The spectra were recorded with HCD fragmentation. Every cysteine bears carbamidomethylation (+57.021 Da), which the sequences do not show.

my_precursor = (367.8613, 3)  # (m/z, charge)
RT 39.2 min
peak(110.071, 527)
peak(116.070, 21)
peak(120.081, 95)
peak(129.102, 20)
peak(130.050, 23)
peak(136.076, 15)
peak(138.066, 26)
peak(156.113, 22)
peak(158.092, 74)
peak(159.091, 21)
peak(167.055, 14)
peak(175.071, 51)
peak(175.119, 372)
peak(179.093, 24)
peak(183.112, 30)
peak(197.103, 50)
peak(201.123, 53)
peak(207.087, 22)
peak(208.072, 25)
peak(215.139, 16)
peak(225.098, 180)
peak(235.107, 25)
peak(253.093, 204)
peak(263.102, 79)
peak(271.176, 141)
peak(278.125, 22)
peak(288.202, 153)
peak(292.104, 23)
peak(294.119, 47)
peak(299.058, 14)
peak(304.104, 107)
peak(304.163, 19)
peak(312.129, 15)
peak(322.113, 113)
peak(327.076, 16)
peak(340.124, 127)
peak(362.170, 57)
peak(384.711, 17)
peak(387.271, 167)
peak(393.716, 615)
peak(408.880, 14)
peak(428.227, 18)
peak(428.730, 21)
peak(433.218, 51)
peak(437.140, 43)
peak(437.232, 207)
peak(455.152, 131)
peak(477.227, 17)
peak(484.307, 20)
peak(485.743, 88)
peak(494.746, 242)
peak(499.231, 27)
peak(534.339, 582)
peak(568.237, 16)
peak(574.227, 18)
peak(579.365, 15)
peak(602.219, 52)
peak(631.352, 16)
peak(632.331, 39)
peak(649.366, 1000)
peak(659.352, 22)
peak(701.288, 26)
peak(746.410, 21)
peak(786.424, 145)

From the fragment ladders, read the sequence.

The precursor sits at m/z 367.8613 with charge 3+, so the neutral mass is 1100.562 Da.

y series read C-terminus first; origin at water plus a proton (19.018):
y1 175.119: +156.101 = R
y2 288.202: +113.083 = L/I
y3 387.271: +99.069 = V
y4 534.339: +147.068 = F
y5 649.366: +115.027 = D
y6 786.424: +137.058 = H
From the end of the y ladder to the whole peptide (MH+): 315.15 = an unresolved gap

Reading, N- to C-terminus: [315.15]HDFVLR (unresolved stretches are given as masses). Mass does not tell L from I, so L stands for either.

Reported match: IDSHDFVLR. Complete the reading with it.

- IDS: calculated 315.143, observed 315.15
Peptide mass: 1100.561 Da (calculated).

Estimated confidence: 99%
Fragment ions: y_5 649.37, y_6²⁺ 393.72, y_4 534.34, H immonium 110.07, y_1 175.12, y_8²⁺ 494.75, y_7²⁺ 437.23, int HD 253.09, int SH 225.10, y_3 387.27, y_2 288.20, y_6 786.42, y_2-NH3 271.18, int DSHD 455.15, int DSH 340.12, int DSH-H2O 322.11, F immonium 120.08, y_8-H2O²⁺ 485.74, int DF 263.10, y_1-NH3 158.09, int DFV 362.17, a_2 201.12, int SH-CO 197.10, int HDFV 499.23, int DF-CO 235.11, int SH-H2O 207.09, y_7-H2O²⁺ 428.23, y_6-H2O²⁺ 384.71, y_5-H2O 631.35, b_5 568.24